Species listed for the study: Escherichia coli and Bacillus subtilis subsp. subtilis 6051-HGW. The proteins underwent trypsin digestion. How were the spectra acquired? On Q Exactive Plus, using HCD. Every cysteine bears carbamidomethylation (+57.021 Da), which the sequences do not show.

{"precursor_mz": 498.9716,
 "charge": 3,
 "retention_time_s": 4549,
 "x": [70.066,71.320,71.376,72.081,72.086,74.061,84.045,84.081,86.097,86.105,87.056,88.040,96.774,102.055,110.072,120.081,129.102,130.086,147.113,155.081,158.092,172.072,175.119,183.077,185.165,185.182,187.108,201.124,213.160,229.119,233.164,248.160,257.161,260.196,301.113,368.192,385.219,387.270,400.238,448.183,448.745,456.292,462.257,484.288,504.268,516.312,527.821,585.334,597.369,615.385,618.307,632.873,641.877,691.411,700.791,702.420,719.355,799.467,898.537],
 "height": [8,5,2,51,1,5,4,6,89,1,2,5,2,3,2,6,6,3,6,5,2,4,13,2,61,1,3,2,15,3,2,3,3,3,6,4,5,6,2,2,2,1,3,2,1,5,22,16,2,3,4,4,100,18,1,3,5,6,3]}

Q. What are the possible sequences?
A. LVIDRVPSVEIVR
Conf.: 99%
Alternative assignments: n/a

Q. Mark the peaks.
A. 70.066 -> imm(P), 72.081 -> imm(V), 84.045 -> imm(E-H2O), 86.097 -> imm(L/I), 88.040 -> imm(D), 102.055 -> imm(E), 158.092 -> y1-NH3, 175.119 -> y1, 185.165 -> a2, 187.108 -> int SV, 201.124 -> int ID-CO, 213.160 -> b2, 229.119 -> int ID, 257.161 -> y2-NH3, 385.219 -> int IDR, 387.270 -> y3, 400.238 -> y7^2, 484.288 -> int VIDR, 516.312 -> y4, 527.821 -> y9^2, 585.334 -> y10^2, 597.369 -> b5, 615.385 -> y5, 632.873 -> y11-H2O^2, 641.877 -> y11^2, 691.411 -> y12^2, 702.420 -> y6, 799.467 -> y7, 898.537 -> y8
Probable co-eluting peptide: NGEFIDVTNEDLK, charge 3, m/z 498.58; its peaks: 147.113 -> y1, 172.072 -> b2, 260.196 -> y2, 301.113 -> b3, 448.183 -> b4, 504.268 -> y4, 618.307 -> y5, 719.355 -> y6